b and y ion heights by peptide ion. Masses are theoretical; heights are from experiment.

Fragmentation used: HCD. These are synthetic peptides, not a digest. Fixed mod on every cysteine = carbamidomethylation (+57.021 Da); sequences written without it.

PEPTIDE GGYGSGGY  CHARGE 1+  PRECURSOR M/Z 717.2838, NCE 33
mass_to_charge=115.050 | RelativeIntensity=70 | ion=b2
mass_to_charge=182.081 | RelativeIntensity=829 | ion=y1
mass_to_charge=239.103 | RelativeIntensity=899 | ion=y2
mass_to_charge=278.114 | RelativeIntensity=430 | ion=b3
mass_to_charge=296.124 | RelativeIntensity=549 | ion=y3
mass_to_charge=335.135 | RelativeIntensity=290 | ion=b4
mass_to_charge=383.156 | RelativeIntensity=330 | ion=y4
mass_to_charge=422.167 | RelativeIntensity=999 | ion=b5
mass_to_charge=440.178 | RelativeIntensity=260 | ion=y5
mass_to_charge=479.188 | RelativeIntensity=110 | ion=b6
mass_to_charge=536.210 | RelativeIntensity=130 | ion=b7
mass_to_charge=603.241 | RelativeIntensity=270 | ion=y6

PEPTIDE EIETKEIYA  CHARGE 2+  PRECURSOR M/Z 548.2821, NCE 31
mass_to_charge=243.134 | RelativeIntensity=230 | ion=b2
mass_to_charge=253.118 | RelativeIntensity=999 | ion=y2
mass_to_charge=601.319 | RelativeIntensity=539 | ion=b5
mass_to_charge=623.340 | RelativeIntensity=190 | ion=y5
mass_to_charge=724.388 | RelativeIntensity=220 | ion=y6
mass_to_charge=730.362 | RelativeIntensity=360 | ion=b6
mass_to_charge=843.446 | RelativeIntensity=260 | ion=b7
mass_to_charge=853.430 | RelativeIntensity=300 | ion=y7

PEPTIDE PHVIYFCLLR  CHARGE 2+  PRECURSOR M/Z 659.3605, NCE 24
mass_to_charge=175.119 | RelativeIntensity=40 | ion=y1
mass_to_charge=235.119 | RelativeIntensity=999 | ion=b2
mass_to_charge=334.187 | RelativeIntensity=270 | ion=b3
mass_to_charge=447.271 | RelativeIntensity=160 | ion=b4
mass_to_charge=561.318 | RelativeIntensity=50 | ion=y4
mass_to_charge=610.335 | RelativeIntensity=70 | ion=b5
mass_to_charge=610.834 | RelativeIntensity=509 | ion=y9++
mass_to_charge=708.386 | RelativeIntensity=140 | ion=y5
mass_to_charge=757.403 | RelativeIntensity=40 | ion=b6
mass_to_charge=871.449 | RelativeIntensity=340 | ion=y6
mass_to_charge=984.534 | RelativeIntensity=719 | ion=y7
mass_to_charge=1030.518 | RelativeIntensity=10 | ion=b8
mass_to_charge=1083.602 | RelativeIntensity=789 | ion=y8
mass_to_charge=1143.602 | RelativeIntensity=30 | ion=b9

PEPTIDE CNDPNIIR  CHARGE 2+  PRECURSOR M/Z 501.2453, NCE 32
mass_to_charge=175.119 | RelativeIntensity=120 | ion=y1
mass_to_charge=275.081 | RelativeIntensity=120 | ion=b2
mass_to_charge=288.203 | RelativeIntensity=150 | ion=y2
mass_to_charge=306.695 | RelativeIntensity=60 | ion=y5++
mass_to_charge=390.108 | RelativeIntensity=130 | ion=b3
mass_to_charge=401.287 | RelativeIntensity=60 | ion=y3
mass_to_charge=515.330 | RelativeIntensity=110 | ion=y4
mass_to_charge=612.383 | RelativeIntensity=999 | ion=y5
mass_to_charge=727.410 | RelativeIntensity=200 | ion=y6
mass_to_charge=841.453 | RelativeIntensity=80 | ion=y7

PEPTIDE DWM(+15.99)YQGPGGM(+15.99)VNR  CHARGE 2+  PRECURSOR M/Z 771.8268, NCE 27
mass_to_charge=175.119 | RelativeIntensity=70 | ion=y1
mass_to_charge=289.162 | RelativeIntensity=100 | ion=y2
mass_to_charge=302.114 | RelativeIntensity=150 | ion=b2
mass_to_charge=388.230 | RelativeIntensity=60 | ion=y3
mass_to_charge=402.195 | RelativeIntensity=10 | ion=y8++
mass_to_charge=449.149 | RelativeIntensity=589 | ion=b3
mass_to_charge=466.224 | RelativeIntensity=20 | ion=y9++
mass_to_charge=535.266 | RelativeIntensity=20 | ion=y4
mass_to_charge=547.756 | RelativeIntensity=20 | ion=y10++
mass_to_charge=592.287 | RelativeIntensity=60 | ion=y5
mass_to_charge=612.212 | RelativeIntensity=90 | ion=b4
mass_to_charge=621.274 | RelativeIntensity=110 | ion=y11++
mass_to_charge=649.309 | RelativeIntensity=40 | ion=y6
mass_to_charge=746.361 | RelativeIntensity=440 | ion=y7
mass_to_charge=797.292 | RelativeIntensity=90 | ion=b6
mass_to_charge=803.383 | RelativeIntensity=999 | ion=y8
mass_to_charge=931.441 | RelativeIntensity=300 | ion=y9
mass_to_charge=1094.505 | RelativeIntensity=330 | ion=y10
mass_to_charge=1241.540 | RelativeIntensity=40 | ion=y11

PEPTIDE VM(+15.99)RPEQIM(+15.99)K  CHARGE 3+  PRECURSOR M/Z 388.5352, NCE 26
mass_to_charge=147.113 | RelativeIntensity=136 | ion=y1
mass_to_charge=202.110 | RelativeIntensity=23 | ion=b3++
mass_to_charge=247.111 | RelativeIntensity=23 | ion=b2
mass_to_charge=294.148 | RelativeIntensity=91 | ion=y2
mass_to_charge=315.157 | RelativeIntensity=34 | ion=b5++
mass_to_charge=379.187 | RelativeIntensity=79 | ion=b6++
mass_to_charge=381.197 | RelativeIntensity=23 | ion=y6++
mass_to_charge=403.212 | RelativeIntensity=23 | ion=b3
mass_to_charge=407.232 | RelativeIntensity=79 | ion=y3
mass_to_charge=435.729 | RelativeIntensity=34 | ion=b7++
mass_to_charge=459.247 | RelativeIntensity=261 | ion=y7++
mass_to_charge=532.765 | RelativeIntensity=999 | ion=y8++
mass_to_charge=535.291 | RelativeIntensity=45 | ion=y4
mass_to_charge=629.308 | RelativeIntensity=34 | ion=b5
mass_to_charge=664.333 | RelativeIntensity=11 | ion=y5
mass_to_charge=757.366 | RelativeIntensity=79 | ion=b6
mass_to_charge=761.386 | RelativeIntensity=45 | ion=y6
mass_to_charge=870.450 | RelativeIntensity=11 | ion=b7

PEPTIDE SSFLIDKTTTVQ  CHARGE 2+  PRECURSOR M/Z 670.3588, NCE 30
mass_to_charge=147.076 | RelativeIntensity=999 | ion=y1
mass_to_charge=175.071 | RelativeIntensity=50 | ion=b2
mass_to_charge=246.145 | RelativeIntensity=210 | ion=y2
mass_to_charge=322.140 | RelativeIntensity=360 | ion=b3
mass_to_charge=347.193 | RelativeIntensity=40 | ion=y3
mass_to_charge=435.224 | RelativeIntensity=270 | ion=b4
mass_to_charge=448.240 | RelativeIntensity=30 | ion=y4
mass_to_charge=453.251 | RelativeIntensity=20 | ion=y8++
mass_to_charge=497.266 | RelativeIntensity=30 | ion=b9++
mass_to_charge=548.308 | RelativeIntensity=80 | ion=b5
mass_to_charge=549.288 | RelativeIntensity=30 | ion=y5
mass_to_charge=597.324 | RelativeIntensity=20 | ion=b11++
mass_to_charge=663.335 | RelativeIntensity=20 | ion=b6
mass_to_charge=677.383 | RelativeIntensity=60 | ion=y6
mass_to_charge=791.430 | RelativeIntensity=20 | ion=b7
mass_to_charge=792.410 | RelativeIntensity=310 | ion=y7
mass_to_charge=892.477 | RelativeIntensity=50 | ion=b8
mass_to_charge=905.494 | RelativeIntensity=350 | ion=y8
mass_to_charge=993.525 | RelativeIntensity=100 | ion=b9
mass_to_charge=1018.578 | RelativeIntensity=120 | ion=y9
mass_to_charge=1094.573 | RelativeIntensity=60 | ion=b10
mass_to_charge=1165.646 | RelativeIntensity=30 | ion=y10
mass_to_charge=1193.641 | RelativeIntensity=70 | ion=b11